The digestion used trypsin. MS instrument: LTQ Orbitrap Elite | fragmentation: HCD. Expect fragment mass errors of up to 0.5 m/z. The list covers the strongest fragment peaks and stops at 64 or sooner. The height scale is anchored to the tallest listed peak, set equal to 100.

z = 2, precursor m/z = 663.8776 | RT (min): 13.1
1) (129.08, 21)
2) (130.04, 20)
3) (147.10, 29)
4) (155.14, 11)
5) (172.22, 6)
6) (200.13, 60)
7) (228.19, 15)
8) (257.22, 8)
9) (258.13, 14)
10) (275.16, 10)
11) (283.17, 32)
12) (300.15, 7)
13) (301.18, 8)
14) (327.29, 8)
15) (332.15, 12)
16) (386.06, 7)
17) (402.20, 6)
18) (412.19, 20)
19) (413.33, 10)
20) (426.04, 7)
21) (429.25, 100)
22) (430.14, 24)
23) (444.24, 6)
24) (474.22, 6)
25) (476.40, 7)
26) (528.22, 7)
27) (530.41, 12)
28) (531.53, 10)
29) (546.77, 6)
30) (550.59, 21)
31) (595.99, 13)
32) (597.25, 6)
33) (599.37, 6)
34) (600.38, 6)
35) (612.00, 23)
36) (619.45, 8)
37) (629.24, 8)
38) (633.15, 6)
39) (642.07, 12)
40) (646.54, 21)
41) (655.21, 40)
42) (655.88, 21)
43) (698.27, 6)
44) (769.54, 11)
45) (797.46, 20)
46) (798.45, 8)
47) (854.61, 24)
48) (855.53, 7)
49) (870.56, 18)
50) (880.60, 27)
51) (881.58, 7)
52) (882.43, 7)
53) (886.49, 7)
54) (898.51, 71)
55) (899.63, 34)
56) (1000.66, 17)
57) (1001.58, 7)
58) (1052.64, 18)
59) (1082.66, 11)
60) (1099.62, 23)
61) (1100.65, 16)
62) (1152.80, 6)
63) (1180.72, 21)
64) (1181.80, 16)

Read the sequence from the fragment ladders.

Charge 2+ and m/z 663.8776 put the neutral mass of the precursor at 1325.741 Da.

y series, C-terminal end first, starting from the mass of water plus a proton (19.018):
y1 147.10: +128.08 = K/Q
y2 275.16: +128.06 = K/Q
y3 332.15: +56.99 = G
y4 429.25: +97.10 = P
y5 530.41: +101.16 = T
y6 629.24: +98.83 = V
y8 886.49: +257.25 = maybe A + W, or E + K/Q, or R + T; order not shown
y9 1000.66: +114.17 = N
y10 1099.62: +98.96 = V
Last y -> MH+ (whole peptide): 227.13 = maybe A + R, or K/Q + V, or L/I + N; order not shown

b series, N-terminal end first, starting from the mass of a proton (1.007):
b2 228.19: +227.18 = maybe A + R, or K/Q + V, or L/I + N; order not shown
b3 327.29: +99.10 = V
b5 597.25: +269.96 = maybe N + R; order not shown
b6 698.27: +101.02 = T
b7 797.46: +99.19 = V
b8 898.51: +101.05 = T
b10 1052.64: +154.13 = maybe G + P; order not shown
b11 1180.72: +128.08 = K/Q
What is left from the last b ion to MH+ less water: 128.02 = K/Q

Joining the ladders at b 597.25 and y 886.49: 155.98 = R

That gives (227.18 Da)VNRTVTPG(K/Q)(K/Q); these steps do not settle the rest.

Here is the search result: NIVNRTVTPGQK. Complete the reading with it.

NI weighs 227.127, for the gap of 227.18.
Its calculated mass is 1325.742 Da, and the precursor gives 1325.741.

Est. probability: 99%
Labelled peaks: y4 (429.25), b8 (898.51), a2 (200.13), prec-H2O^2+ (655.21), b8 M+1 (899.63), y1 (147.10), b8-H2O (880.60), y4 M+1 (430.14), y10 (1099.62), y1-H2O (129.08), b11 (1180.72), y10^2+ (550.59), b7 (797.46), y4-NH3 (412.19), b10 (1052.64), a8 (870.56), y9 (1000.66), b11 M+1 (1181.80), y10 M+1 (1100.65), b2 (228.19), y2-NH3 (258.13), y3 (332.15), y5 (530.41), y10-NH3 (1082.66), y2 (275.16), y6 (629.24), b7 M+1 (798.45), b3 (327.29), y2-H2O (257.22), y9 M+1 (1001.58), y8 (886.49), b6 (698.27), b5 (597.25), y8^2+ (444.24)